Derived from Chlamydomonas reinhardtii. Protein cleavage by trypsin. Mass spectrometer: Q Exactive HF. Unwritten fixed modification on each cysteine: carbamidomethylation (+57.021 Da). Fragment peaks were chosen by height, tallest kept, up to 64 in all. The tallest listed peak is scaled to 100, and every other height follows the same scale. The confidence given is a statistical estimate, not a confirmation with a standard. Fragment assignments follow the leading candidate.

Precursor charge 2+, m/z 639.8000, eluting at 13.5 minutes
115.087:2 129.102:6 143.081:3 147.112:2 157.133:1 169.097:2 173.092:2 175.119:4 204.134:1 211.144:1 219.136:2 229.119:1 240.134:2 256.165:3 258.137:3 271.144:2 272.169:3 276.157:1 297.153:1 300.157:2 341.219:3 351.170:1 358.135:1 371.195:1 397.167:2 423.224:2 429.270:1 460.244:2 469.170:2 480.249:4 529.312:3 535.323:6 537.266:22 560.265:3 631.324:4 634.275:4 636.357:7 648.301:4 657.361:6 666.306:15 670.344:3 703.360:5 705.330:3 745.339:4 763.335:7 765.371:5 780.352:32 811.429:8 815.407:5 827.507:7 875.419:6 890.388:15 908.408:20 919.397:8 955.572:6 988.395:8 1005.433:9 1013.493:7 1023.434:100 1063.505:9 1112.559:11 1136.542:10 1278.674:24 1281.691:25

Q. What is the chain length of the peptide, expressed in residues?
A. The peptide is 12 residues long.

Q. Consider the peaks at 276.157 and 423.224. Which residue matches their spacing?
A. The spacing comes out at 147.067. That corresponds to phenylalanine (F), residue mass 147.068.

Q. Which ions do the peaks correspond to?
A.
| m/z | ion |
|---|---|
| 147.112 | y1+ |
| 276.157 | y2+ |
| 423.224 | y3+ |
| 480.249 | y4+ |
| 537.266 | y5+ |
| 666.306 | y6+ |
| 780.352 | y7+ |
| 908.408 | y8+ |
| 1023.434 | y9+ |
| 143.081 | b2+ |
| 256.165 | b3+ |
| 371.195 | b4+ |
| 129.102 | y1-H2O+ |
| 648.301 | y6-H2O+ |
| 1005.433 | y9-H2O+ |
| 115.087 | a2+ |
| 229.119 | int(ID) |
| 300.157 | int(AID) |
| 358.135 | int(DQN) |

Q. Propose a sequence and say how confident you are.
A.
- AAIDQNEGGFEK (almost certain, 99%)

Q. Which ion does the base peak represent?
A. That peak, m/z 1023.434, is y9+: the last 9 residues (DQNEGGFEK), charge 1+.